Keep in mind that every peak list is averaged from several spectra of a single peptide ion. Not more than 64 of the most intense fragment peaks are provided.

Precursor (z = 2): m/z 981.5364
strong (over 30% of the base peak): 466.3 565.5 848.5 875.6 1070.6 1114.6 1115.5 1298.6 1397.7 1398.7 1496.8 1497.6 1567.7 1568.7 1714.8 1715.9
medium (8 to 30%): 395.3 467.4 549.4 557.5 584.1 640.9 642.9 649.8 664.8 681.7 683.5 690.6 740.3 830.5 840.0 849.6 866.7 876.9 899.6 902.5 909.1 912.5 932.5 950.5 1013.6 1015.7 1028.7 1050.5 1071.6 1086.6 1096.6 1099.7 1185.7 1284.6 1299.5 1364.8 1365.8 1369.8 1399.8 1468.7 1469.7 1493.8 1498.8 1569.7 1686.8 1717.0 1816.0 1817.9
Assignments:
395.3  y3 +FTK
466.3  y4 +A
565.5  y5 +V
848.5  y8 +PSV
1050.5  y10 +TT
1364.8  y13 +GTR
1493.8  y14 +E
840.0  y16 2+ +NA
875.6  y17 2+ +A
912.5  b9
1013.6  b10 +T
1114.6  b11 +T
1298.6  b13 +PS
649.8  b13 2+
1397.7  b14 +V
1496.8  b15 +V
1714.8  b17 +AF
1816.0  b18 +T
830.5  y8-H2O
1096.6  b11-H2O
1086.6  a11
1369.8  a14
932.5  y9-NH3 or y18 2+
467.4  y4 isotope
849.6  y8 isotope
1115.5  b11 isotope
1299.5  b13 isotope
1365.8  y13 isotope
1398.7  b14 isotope
1715.9  b17 isotope
Ranking: {"VIANAEGTRTTPSVVAFTK": 0.99}
Elemental formula: C86H144N24O28
Bond coverage: 13 of 18
Protein's organism: Schizosaccharomyces pombe
Order not fixed by the main ion series: V1-I2, N4-A5, G7-R9, P12-S13

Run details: Species of origin: Schizosaccharomyces pombe. The peptide ions were fragmented by CID. Expect fragment mass errors of up to 0.5 m/z.